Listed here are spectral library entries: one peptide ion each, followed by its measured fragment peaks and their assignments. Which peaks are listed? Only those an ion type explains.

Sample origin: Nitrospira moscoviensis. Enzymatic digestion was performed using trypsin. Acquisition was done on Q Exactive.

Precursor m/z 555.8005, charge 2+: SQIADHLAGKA
(84.0451,95) imm. Q-17
(84.0816,617) imm. K-17
(86.0972,609) imm. L/I
(110.0718,895) imm. H
(199.0720,122) b2-17
(216.0982,1000) b2
(218.1499,106) y2
(324.1308,123) internal-ADH
(437.2157,169) internal-IADH
(596.3539,107) y6
(711.3772,76) y7
(782.4147,137) y8
(895.4974,165) y9
Posterior probability: 0.99

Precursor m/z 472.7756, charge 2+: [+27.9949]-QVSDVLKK
(72.0817,1000) imm. V
(84.0452,102) imm. Q-17
(84.0816,204) imm. K-17
(86.0972,204) imm. L/I
(101.0717,31) imm. Q
(101.1080,19) imm. K
(129.0662,69) a1
(129.1026,445) y1-18
(130.0866,111) y1-17
(147.1130,163) y1
(157.0610,129) b1
(187.1080,36) internal-VS
(203.0666,22) internal-SD
(215.1031,22) internal-DV
(228.1346,102) a2
(238.1189,26) b2-18
(239.1019,21) b2-17
(242.1864,97) internal-LK
(256.1296,120) b2
(257.1970,34) y2-18
(275.2082,145) y2
(302.1351,179) internal-VSD
(345.2137,31) y6^2+
(388.2930,58) y3
(415.2191,48) internal-SDVL
(440.1771,39) b4-18
(458.1902,19) b4
(463.7707,19) prec-18^2+
(487.3612,67) y4
(602.3886,53) y5
(689.4209,207) y6
(788.4917,22) y7
Posterior probability: 0.85